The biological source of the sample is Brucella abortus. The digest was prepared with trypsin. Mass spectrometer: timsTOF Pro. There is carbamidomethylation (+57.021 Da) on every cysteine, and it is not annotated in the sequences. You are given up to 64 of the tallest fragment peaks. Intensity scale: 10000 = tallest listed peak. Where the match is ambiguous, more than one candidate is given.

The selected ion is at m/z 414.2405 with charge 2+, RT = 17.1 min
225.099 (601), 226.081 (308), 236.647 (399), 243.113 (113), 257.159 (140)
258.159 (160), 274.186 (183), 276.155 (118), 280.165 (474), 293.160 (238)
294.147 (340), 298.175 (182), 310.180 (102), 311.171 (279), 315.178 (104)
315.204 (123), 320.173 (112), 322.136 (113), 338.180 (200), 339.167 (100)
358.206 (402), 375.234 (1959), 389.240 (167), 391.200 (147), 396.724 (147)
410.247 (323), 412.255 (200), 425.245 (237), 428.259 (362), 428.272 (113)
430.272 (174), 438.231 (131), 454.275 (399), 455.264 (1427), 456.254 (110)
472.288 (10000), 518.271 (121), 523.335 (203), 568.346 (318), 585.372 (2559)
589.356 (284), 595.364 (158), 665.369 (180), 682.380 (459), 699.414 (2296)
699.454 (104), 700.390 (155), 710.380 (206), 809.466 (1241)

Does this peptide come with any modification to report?
Nope.

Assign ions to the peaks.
{"y2": 274.19, "y3": 375.23, "y4": 472.29, "y4^2": 236.65, "y5": 585.37, "y6": 699.41, "y2-NH3": 257.16, "y3-NH3": 358.21, "y4-H2O": 454.28, "y4-NH3": 455.26, "y5-NH3": 568.35, "y6-NH3": 682.38, "b2-H2O": 225.10, "b2-NH3": 226.08, "b3-H2O": 338.18, "b3-NH3": 339.17, "internal-PTV-H2O": 280.17, "internal-PTV": 298.18}

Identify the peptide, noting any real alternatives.
QNLPTVR [99%]

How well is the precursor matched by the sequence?
Theoretical m/z 414.2403; mass error +0.4 ppm.

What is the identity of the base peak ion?
m/z 472.288 is assigned as y4, that is, the last 4 residues (PTVR), charge 1+.

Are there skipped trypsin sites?
Missed sites: 0.

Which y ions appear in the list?
y2, y3, y4, y5 and y6.